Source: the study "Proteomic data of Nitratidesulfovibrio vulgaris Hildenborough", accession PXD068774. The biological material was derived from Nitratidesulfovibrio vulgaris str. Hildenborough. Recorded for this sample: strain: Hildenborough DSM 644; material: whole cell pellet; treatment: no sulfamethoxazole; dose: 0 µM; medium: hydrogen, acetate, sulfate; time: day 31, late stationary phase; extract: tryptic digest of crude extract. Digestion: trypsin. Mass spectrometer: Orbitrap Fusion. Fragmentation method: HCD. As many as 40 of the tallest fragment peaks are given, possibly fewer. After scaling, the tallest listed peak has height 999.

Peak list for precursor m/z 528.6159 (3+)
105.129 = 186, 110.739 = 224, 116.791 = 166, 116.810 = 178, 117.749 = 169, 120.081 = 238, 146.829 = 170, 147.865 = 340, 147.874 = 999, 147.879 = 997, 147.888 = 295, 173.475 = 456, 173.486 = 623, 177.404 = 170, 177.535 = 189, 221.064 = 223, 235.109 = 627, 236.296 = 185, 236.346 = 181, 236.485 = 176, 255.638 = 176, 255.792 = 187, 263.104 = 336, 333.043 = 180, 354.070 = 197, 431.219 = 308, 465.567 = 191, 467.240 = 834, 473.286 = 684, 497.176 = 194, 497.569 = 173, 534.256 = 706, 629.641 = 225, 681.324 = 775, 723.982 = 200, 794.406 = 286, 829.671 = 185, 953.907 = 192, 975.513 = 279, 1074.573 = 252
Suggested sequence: LASTHVGSMGGINALR
Posterior probability: 0.60
Other contenders: something unlisted 0.40
Measured neutral mass: 1582.826 Da
Peaks accounted for: 467.24 = y14^3, 473.29 = y4, 975.51 = y10, 1074.57 = y11, 255.64 = b5^2